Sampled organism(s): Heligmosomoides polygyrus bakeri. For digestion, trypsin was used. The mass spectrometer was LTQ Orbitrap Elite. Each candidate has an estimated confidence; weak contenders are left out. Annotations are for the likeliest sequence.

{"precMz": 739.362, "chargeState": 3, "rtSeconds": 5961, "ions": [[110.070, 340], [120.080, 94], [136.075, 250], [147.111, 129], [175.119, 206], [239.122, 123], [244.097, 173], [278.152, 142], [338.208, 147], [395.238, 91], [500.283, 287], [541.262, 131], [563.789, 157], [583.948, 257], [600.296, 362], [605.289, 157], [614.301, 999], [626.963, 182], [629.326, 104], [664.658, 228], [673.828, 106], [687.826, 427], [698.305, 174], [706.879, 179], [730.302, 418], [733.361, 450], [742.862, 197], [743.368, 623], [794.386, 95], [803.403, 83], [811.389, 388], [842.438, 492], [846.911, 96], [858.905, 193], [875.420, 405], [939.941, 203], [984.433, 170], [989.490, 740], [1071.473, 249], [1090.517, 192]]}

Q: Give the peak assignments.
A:
y1 175.119
y4 500.283
y5 629.326
y6 743.368
y7 842.438
y9^2+ 563.789
y13^2+ 742.862
y14^2+ 811.389
y15^2+ 846.911
y16^2+ 875.420
y17^2+ 939.941
y17^3+ 626.963
y18^3+ 664.658
b3 338.208
b8 803.403
b11 1090.517
b13^2+ 687.826
b15^2+ 794.386
b16^2+ 858.905
b12-H2O^2+ 605.289
prec-H2O^3+ 733.361
imm. H 110.070
imm. F 120.080

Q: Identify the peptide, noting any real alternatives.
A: (pyro)-QLLEGAHAADTHFVNEPLDR
Assignment confidence: secure, 99%